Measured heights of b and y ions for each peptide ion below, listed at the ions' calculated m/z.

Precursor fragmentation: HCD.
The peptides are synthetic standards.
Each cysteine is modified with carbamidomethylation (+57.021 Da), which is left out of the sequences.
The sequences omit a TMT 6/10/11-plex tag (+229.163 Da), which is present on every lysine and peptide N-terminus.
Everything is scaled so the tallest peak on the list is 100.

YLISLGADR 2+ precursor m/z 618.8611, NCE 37
175.119 : 100 (y1+)
290.146 : 4 (y2+)
361.183 : 2 (y3+)
393.234 : 50 (b1+)
418.204 : 8 (y4+)
506.318 : 47 (b2+)
531.289 : 7 (y5+)
618.321 : 21 (y6+)
706.434 : 36 (b4+)
731.405 : 23 (y7+)
819.518 : 10 (b5+)
844.489 : 32 (y8+)
876.539 : 19 (b6+)
947.576 : 7 (b7+)
1062.603 : 27 (b8+)

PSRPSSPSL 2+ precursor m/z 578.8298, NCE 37
132.102 : 8 (y1+)
219.134 : 23 (y2+)
316.187 : 100 (y3+)
377.724 : 16 (b5++)
403.219 : 12 (y4+)
414.255 : 8 (b2+)
421.240 : 40 (b6++)
469.766 : 9 (b7++)
513.282 : 63 (b8++)
587.304 : 19 (y6+)
743.405 : 5 (y7+)
754.441 : 3 (b5+)
830.437 : 9 (y8+)
841.473 : 11 (b6+)

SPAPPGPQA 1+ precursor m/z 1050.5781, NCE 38
315.166 : 15 (y3+)
317.202 : 21 (b1+)
372.188 : 6 (y4+)
414.255 : 3 (b2+)
469.241 : 28 (y5+)
485.292 : 38 (b3+)
566.293 : 100 (y6+)
582.345 : 5 (b4+)
637.330 : 1 (y7+)
734.383 : 1 (y8+)
736.419 : 4 (b6+)

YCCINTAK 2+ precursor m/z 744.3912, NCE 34
376.276 : 100 (y1+)
393.234 : 68 (b1+)
447.313 : 41 (y2+)
548.361 : 35 (y3+)
553.264 : 26 (b2+)
662.403 : 50 (y4+)
713.295 : 42 (b3+)
775.488 : 25 (y5+)
826.379 : 35 (b4+)
935.518 : 44 (y6+)
940.422 : 40 (b5+)
1041.469 : 32 (b6+)
1095.549 : 46 (y7+)
1112.507 : 21 (b7+)

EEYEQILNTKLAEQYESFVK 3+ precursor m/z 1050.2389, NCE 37
359.213 : 40 (b1+)
376.276 : 100 (y1+)
475.344 : 43 (y2+)
488.255 : 57 (b2+)
622.413 : 26 (y3+)
651.319 : 27 (b3+)
709.445 : 47 (y4+)
780.361 : 44 (b4+)
838.487 : 29 (y5+)
853.972 : 52 (b10++)
900.519 : 9 (y11++)
908.420 : 69 (b5+)
910.514 : 36 (b11++)
946.032 : 29 (b12++)
951.043 : 14 (y12++)
1001.551 : 27 (y6+)
1008.064 : 13 (y13++)
1010.554 : 28 (b13++)
1021.504 : 36 (b6+)
1064.606 : 15 (y14++)
1074.583 : 24 (b14++)
1121.148 : 8 (y15++)
1129.609 : 17 (y7+)
1134.588 : 21 (b7+)
1156.115 : 6 (b15++)
1185.178 : 5 (y16++)
1220.636 : 11 (b16++)
1248.631 : 9 (b8+)
1258.652 : 13 (y8+)
1264.152 : 7 (b17++)
1329.689 : 23 (y9+)
1331.231 : 4 (y18++)
1337.686 : 5 (b18++)
1349.679 : 6 (b9+)
1387.220 : 7 (b19++)
1395.752 : 4 (y19++)
1442.773 : 9 (y10+)

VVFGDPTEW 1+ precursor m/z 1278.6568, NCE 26
329.239 : 7 (b1+)
428.307 : 10 (b2+)
532.240 : 4 (y4+)
575.375 : 11 (b3+)
632.397 : 5 (b4+)
647.267 : 2 (y5+)
747.424 : 100 (b5+)
844.477 : 2 (b6+)
851.357 : 3 (y7+)
945.524 : 5 (b7+)
950.425 : 4 (y8+)
1074.567 : 23 (b8+)

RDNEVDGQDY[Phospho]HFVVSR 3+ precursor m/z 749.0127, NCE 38
175.119 : 22 (y1+)
251.153 : 13 (b2++)
262.151 : 21 (y2+)
308.174 : 7 (b3++)
361.219 : 24 (y3+)
372.696 : 35 (b4++)
386.271 : 4 (b1+)
422.230 : 9 (b5++)
460.288 : 29 (y4+)
479.743 : 100 (b6++)
494.226 : 12 (y7++)
501.298 : 7 (b2+)
508.254 : 8 (b7++)
551.740 : 5 (y8++)
572.283 : 10 (b8++)
607.356 : 38 (y5+)
615.341 : 2 (b3+)
629.797 : 36 (b9++)
644.280 : 8 (y10++)
701.793 : 2 (y11++)
744.415 : 20 (y6+)
751.312 : 9 (b10++)
819.841 : 7 (b11++)
843.452 : 3 (b5+)
893.375 : 3 (b12++)
942.909 : 2 (b13++)
958.479 : 13 (b6+)
987.445 : 11 (y7+)
1015.501 : 3 (b7+)
1035.960 : 1 (b15++)
1102.472 : 6 (y8+)
1143.559 : 1 (b8+)
1258.586 : 6 (b9+)
1287.552 : 10 (y10+)
1402.579 : 2 (y11+)
1501.616 : 2 (b10+)

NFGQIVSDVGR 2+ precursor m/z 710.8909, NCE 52
175.119 : 100 (y1+)
232.140 : 22 (y2+)
331.209 : 93 (y3+)
344.213 : 80 (b1+)
373.214 : 2 (y7++)
446.236 : 6 (y4+)
491.282 : 27 (b2+)
533.268 : 2 (y5+)
548.303 : 42 (b3+)
632.336 : 4 (y6+)
676.362 : 42 (b4+)
745.420 : 2 (y7+)
789.446 : 5 (b5+)

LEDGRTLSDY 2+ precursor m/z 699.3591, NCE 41
182.081 : 24 (y1+)
297.108 : 12 (y2+)
343.254 : 36 (b1+)
384.140 : 4 (y3+)
400.727 : 21 (b5++)
451.251 : 8 (b6++)
472.297 : 41 (b2+)
507.793 : 4 (b7++)
551.309 : 11 (b8++)
587.324 : 100 (b3+)
608.822 : 43 (b9++)
644.345 : 33 (b4+)
811.394 : 81 (y7+)
926.421 : 14 (y8+)
1055.464 : 10 (y9+)